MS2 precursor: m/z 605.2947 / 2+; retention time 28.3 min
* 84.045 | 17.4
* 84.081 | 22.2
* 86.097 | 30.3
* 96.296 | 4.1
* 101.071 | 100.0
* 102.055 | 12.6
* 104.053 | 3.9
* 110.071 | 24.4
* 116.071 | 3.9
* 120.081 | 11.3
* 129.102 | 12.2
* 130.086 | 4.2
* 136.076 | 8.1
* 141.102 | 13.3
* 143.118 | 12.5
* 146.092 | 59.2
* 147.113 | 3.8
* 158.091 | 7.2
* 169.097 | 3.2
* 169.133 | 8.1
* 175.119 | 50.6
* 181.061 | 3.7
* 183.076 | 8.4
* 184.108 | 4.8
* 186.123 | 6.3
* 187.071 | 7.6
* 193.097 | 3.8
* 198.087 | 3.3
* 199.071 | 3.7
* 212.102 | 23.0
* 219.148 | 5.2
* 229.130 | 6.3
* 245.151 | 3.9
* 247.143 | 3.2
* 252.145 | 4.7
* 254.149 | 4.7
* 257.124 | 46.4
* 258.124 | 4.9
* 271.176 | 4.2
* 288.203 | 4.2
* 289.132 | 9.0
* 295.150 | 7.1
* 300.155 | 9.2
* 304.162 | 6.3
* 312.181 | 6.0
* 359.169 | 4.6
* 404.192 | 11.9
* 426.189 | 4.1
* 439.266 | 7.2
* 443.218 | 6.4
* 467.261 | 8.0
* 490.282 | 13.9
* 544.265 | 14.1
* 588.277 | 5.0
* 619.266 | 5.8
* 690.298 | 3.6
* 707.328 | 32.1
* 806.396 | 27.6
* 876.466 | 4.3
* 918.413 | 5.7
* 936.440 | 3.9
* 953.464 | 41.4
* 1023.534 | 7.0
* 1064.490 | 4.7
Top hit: [Carbamidomethyl]-AQFVYTMHR [more likely than not, 75%]
Precursor neutral mass: 1208.575 Da
Peak assignments:
* 84.045 | 17.4 = imm(Q-17)
* 84.081 | 22.2 = ?
* 86.097 | 30.3 = ?
* 96.296 | 4.1 = ?
* 101.071 | 100.0 = a1
* 102.055 | 12.6 = ?
* 104.053 | 3.9 = imm(M)
* 110.071 | 24.4 = imm(H)
* 116.071 | 3.9 = ?
* 120.081 | 11.3 = imm(F)
* 129.102 | 12.2 = ?
* 130.086 | 4.2 = ?
* 136.076 | 8.1 = imm(Y)
* 141.102 | 13.3 = ?
* 143.118 | 12.5 = ?
* 146.092 | 59.2 = ?
* 147.113 | 3.8 = ?
* 158.091 | 7.2 = y1-17
* 169.097 | 3.2 = ?
* 169.133 | 8.1 = ?
* 175.119 | 50.6 = y1
* 181.061 | 3.7 = ?
* 183.076 | 8.4 = ?
* 184.108 | 4.8 = ?
* 186.123 | 6.3 = ?
* 187.071 | 7.6 = ?
* 193.097 | 3.8 = ?
* 198.087 | 3.3 = ?
* 199.071 | 3.7 = ?
* 212.102 | 23.0 = ?
* 219.148 | 5.2 = FV-28 internal
* 229.130 | 6.3 = a2
* 245.151 | 3.9 = ?
* 247.143 | 3.2 = FV internal
* 252.145 | 4.7 = ?
* 254.149 | 4.7 = ?
* 257.124 | 46.4 = b2
* 258.124 | 4.9 = ?
* 271.176 | 4.2 = ?
* 288.203 | 4.2 = ?
* 289.132 | 9.0 = ?
* 295.150 | 7.1 = y2-17
* 300.155 | 9.2 = ?
* 304.162 | 6.3 = ?
* 312.181 | 6.0 = ?
* 359.169 | 4.6 = ?
* 404.192 | 11.9 = b3
* 426.189 | 4.1 = y3-17
* 439.266 | 7.2 = ?
* 443.218 | 6.4 = y3
* 467.261 | 8.0 = ?
* 490.282 | 13.9 = ?
* 544.265 | 14.1 = y4
* 588.277 | 5.0 = ?
* 619.266 | 5.8 = ?
* 690.298 | 3.6 = y5-17
* 707.328 | 32.1 = y5
* 806.396 | 27.6 = y6
* 876.466 | 4.3 = ?
* 918.413 | 5.7 = ?
* 936.440 | 3.9 = y7-17
* 953.464 | 41.4 = y7
* 1023.534 | 7.0 = ?
* 1064.490 | 4.7 = y8-17

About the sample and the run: The sample comes from Escherichia coli. Digested with trypsin. Spectra from Q Exactive, fragmentation method HCD.